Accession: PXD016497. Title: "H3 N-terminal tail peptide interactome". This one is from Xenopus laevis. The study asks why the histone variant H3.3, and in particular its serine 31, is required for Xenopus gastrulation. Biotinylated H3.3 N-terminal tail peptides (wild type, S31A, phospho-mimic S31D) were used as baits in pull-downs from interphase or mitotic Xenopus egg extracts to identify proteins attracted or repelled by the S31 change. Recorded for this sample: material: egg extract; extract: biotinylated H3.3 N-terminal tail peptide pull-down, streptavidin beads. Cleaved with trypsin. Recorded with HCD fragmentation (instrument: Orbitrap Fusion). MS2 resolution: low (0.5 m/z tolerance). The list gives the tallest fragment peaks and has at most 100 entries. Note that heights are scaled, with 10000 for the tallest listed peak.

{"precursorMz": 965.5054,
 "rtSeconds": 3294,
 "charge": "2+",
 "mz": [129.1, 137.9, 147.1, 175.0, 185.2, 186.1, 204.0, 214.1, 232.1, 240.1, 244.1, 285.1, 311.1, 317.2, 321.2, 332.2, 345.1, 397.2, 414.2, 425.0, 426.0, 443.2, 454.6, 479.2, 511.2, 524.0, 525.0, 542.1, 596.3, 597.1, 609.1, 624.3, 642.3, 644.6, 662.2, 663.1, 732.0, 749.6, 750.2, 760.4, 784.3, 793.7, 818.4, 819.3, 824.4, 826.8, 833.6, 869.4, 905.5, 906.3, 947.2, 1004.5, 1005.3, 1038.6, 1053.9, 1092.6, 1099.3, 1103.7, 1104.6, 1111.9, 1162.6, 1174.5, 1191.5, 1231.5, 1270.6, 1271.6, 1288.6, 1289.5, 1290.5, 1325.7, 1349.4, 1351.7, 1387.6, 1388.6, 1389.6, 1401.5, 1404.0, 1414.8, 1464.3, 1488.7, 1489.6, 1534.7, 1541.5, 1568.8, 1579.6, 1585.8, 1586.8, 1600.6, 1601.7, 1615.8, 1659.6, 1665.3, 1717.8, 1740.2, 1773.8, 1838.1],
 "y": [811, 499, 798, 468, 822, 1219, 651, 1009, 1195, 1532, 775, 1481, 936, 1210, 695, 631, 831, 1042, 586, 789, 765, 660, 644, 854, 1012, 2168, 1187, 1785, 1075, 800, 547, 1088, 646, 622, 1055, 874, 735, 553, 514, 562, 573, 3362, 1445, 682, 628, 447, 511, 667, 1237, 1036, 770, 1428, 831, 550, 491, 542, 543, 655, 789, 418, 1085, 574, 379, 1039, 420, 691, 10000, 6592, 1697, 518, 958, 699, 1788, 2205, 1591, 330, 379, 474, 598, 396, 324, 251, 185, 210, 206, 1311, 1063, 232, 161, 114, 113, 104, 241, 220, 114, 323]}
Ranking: {"SSGLPSIPVQTISSEDGKK": "90%"}
Modified residues: none
Molecular formula: C82H140N22O31
Explained intensity: 41%
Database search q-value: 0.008
Taxon: Xenopus laevis
Observed mass: 1928.996 Da
Fragment assignments: y3 332.2 | y7 750.2 | y10 1092.6 | y11 1191.5 | y11^2+ 596.3 | y12 1288.6 | y14 1488.7 | y15 1585.8 | y15^2+ 793.7 | b2 175.0 | b3 232.1 | b4 345.1 | b7 642.3 | y11-NH3 1174.5 | y12-H2O 1270.6 | y12-NH3 1271.6 | y15-NH3 1568.8 | b3-H2O 214.1 | b6-H2O 511.2 | b7-H2O 624.3 | b12-H2O 1162.6 | a3 204.0 | a4 317.2 | a5 414.2 | y12 M+1 1289.5 | y14 M+1 1489.6 | y15 M+1 1586.8